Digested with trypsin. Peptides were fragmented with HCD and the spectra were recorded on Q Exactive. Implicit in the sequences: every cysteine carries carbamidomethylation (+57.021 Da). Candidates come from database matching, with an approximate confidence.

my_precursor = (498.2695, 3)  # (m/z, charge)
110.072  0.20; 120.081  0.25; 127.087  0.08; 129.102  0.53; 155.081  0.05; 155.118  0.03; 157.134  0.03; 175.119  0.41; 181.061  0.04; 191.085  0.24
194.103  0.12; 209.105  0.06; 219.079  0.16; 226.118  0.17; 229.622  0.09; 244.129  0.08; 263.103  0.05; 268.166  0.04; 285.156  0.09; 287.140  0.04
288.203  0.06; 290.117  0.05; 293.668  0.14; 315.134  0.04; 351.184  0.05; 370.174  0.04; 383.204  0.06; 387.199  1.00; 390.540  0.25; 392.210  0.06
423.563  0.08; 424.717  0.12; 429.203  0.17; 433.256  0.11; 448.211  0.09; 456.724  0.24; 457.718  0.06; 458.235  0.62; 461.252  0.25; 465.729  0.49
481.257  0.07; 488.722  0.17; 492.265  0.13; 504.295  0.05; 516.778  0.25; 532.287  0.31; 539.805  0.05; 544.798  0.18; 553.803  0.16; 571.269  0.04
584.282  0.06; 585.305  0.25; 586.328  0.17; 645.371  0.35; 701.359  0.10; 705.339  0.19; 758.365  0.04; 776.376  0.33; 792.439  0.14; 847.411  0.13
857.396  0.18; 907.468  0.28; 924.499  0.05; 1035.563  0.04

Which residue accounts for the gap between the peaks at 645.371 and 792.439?
The gap equals 147.068 and corresponds to phenylalanine (F), which has a residue mass of 147.068.

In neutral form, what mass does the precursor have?
With 1.00728 as the proton mass, (m/z − 1.00728) × 3 = 1491.787 Da.

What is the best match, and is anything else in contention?
1. [Gln->pyro-Glu]-QLVHALFDKAPDR	firm

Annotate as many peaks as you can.
387.199 (y3+); 458.235 (y4+); 175.119 (y1+); 645.371 (b6+); 532.287 (b5+); 907.468 (b8+); 516.778 (y9++); 461.252 (b4+); 390.540 (y10+++); 120.081 (imm F); 585.305 (y10++); 110.072 (imm H); 544.798 (b10-H2O++); 586.328 (y5+); 553.803 (b10++); 792.439 (b7+); 293.668 (y5++); 492.265 (precursor-H2O+++); 424.717 (y7++); 194.103 (y3++); 433.256 (a4+); 701.359 (y6+); 229.622 (y4++); 285.156 (y5-NH3++); 244.129 (int(DK)); 423.563 (y11+++); 481.257 (y8++); 209.105 (int(HA)); 504.295 (a5+); 263.103 (int(FD)); 351.184 (y6++); 1035.563 (b9+); 370.174 (y3-NH3+)